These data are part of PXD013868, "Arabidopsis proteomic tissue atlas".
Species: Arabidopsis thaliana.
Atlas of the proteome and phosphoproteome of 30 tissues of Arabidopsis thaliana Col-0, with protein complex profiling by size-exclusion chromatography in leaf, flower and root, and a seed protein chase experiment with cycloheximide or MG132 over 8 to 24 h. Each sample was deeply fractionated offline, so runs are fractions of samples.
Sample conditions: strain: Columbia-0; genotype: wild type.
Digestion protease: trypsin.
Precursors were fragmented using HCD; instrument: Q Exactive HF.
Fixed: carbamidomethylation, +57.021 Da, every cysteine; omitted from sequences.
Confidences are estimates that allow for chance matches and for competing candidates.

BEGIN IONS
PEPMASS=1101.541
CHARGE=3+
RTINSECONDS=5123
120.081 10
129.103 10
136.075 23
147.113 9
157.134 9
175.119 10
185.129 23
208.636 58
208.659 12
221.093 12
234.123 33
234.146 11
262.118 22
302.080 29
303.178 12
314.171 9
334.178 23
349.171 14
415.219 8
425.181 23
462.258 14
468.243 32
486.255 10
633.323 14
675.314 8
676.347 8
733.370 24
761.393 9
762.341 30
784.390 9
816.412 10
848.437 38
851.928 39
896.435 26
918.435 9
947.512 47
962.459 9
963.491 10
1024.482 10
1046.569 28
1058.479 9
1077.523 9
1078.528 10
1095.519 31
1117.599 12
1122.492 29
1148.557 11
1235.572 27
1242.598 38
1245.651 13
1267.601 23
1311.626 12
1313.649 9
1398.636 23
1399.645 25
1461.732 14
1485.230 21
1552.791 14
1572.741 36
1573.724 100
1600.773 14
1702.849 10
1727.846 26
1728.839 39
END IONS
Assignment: YGIPAGDLSDKPVSEAPGSSEQAVVSDIDTGIK
Probability: 0.90
Mods: none; Formula: C142H228N36O54; Matched intensity: 26%; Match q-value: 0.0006
Fragment annotation: y1-H2O = 129.103 | immonium Y = 136.075 | y1 = 147.113 | b2 = 221.093 | b3 = 334.178 | int. VSDI = 415.219 | y7 = 761.393 | y8 = 848.437 | y17^2 = 851.928 | y9 = 947.512 | y10 = 1046.569 | y11 = 1117.599 | y12 = 1245.651 | b13 = 1313.649 | y14 = 1461.732 | y30^2 = 1485.230 | b16 = 1600.773 | y17 = 1702.849